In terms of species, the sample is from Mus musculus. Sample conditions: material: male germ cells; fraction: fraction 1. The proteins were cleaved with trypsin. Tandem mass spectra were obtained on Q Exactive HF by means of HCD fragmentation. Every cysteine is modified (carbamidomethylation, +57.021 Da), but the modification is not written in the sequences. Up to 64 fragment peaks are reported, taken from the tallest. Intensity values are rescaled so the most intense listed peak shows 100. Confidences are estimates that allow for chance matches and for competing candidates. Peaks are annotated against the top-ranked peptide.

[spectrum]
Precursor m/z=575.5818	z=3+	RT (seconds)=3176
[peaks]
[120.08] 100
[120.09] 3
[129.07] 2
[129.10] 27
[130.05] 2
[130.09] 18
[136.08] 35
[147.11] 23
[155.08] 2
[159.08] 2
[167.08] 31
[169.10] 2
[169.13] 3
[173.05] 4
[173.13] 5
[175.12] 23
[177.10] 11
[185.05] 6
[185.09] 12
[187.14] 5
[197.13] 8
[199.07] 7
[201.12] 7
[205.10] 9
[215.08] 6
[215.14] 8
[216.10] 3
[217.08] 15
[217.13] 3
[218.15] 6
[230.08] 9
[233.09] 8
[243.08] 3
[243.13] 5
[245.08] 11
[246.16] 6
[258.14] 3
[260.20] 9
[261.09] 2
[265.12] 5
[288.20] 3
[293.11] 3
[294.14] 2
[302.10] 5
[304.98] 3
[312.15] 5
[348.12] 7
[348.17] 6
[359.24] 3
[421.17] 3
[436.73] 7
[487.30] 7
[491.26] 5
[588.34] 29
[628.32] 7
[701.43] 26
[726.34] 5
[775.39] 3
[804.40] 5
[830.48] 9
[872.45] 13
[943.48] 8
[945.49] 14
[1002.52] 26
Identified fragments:
147.11,y1 +K
218.15,y2 +A
491.26,y4 +CL
628.32,y5 +H
775.39,y6 +F
872.45,y7 +P
436.73,y7²⁺
943.48,y8 +A
261.09,b2 +EM
129.10,y1-H2O
130.09,y1-NH3
201.12,y2-NH3
243.08,b2-H2O
233.09,a2
348.12,a3
726.34,internal-PFHCLA
120.08,imm F
136.08,imm Y
ID: EMDNYEAPFHCLAK (99%)
Modifications: only the fixed ones
Chemical formula: C75H109N19O24S2
Precursor mass error: -5.7 ppm
Intensity explained: 44%
Cleavages seen: 8 of 13
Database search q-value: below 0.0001
From protein: Intraflagellar transport protein 27 homolog (Ift27, Q9D0P8)
Position in protein: 156-169
Organism: Mus musculus